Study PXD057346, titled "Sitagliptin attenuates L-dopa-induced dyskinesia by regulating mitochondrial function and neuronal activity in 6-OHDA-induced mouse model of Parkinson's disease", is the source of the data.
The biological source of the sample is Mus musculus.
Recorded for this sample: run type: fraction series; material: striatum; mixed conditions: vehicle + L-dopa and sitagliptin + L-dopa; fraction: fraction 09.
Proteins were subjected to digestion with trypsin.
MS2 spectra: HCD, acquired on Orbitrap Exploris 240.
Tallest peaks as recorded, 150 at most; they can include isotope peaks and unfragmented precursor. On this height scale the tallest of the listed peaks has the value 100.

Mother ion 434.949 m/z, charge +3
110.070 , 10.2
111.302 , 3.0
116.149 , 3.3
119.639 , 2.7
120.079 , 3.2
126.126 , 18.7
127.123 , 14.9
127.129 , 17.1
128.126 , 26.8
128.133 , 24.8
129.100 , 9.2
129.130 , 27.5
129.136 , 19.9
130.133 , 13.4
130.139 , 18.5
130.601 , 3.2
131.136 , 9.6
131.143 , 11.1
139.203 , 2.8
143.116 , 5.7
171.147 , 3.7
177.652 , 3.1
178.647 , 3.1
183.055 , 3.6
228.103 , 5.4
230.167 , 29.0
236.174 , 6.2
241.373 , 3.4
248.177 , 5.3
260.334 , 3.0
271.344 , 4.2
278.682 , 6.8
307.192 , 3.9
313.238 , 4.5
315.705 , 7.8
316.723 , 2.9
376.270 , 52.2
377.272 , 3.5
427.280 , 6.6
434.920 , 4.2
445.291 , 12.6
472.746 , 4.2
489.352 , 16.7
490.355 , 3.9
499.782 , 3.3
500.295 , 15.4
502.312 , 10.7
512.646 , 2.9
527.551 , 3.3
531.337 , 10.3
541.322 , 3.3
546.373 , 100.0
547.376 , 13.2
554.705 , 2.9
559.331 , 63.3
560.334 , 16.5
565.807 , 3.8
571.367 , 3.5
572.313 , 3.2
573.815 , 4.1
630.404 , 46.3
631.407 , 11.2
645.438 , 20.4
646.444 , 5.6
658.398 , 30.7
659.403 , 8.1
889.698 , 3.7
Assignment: SK(tmt)GGVVGIK(tmt), 99%
Modifications: a TMT 6/10/11-plex tag on K2 and a TMT 6/10/11-plex tag on K9 | Formula: C53[13C]8H109N13[15N]2O15 | Calculated mass: 1301.8437 Da | Backbone bonds with an ion: 7 of 8 | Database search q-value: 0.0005 | Observed mass: 1301.825 Da
Fragment assignments: 376.270 y1; 489.352 y2; 546.373 y3; 645.438 y4; 445.291 b2; 502.312 b3; 559.331 b4; 658.398 b5; 427.280 b2-H2O; 541.322 b4-H2O; 531.337 a4; 630.404 a5; 571.367 K(tmt)GGV internal; 230.167 whole tag; 126.126 reporter; 127.123 reporter; 127.129 reporter; 128.126 reporter; 128.133 reporter; 129.130 reporter; 129.136 reporter; 130.133 reporter; 130.139 reporter; 131.136 reporter; 131.143 reporter; 377.272 y1 iso1; 490.355 y2 iso1; 547.376 y3 iso1; 560.334 b4 iso1; 631.407 a5 iso1; 646.444 y4 iso1; 659.403 b5 iso1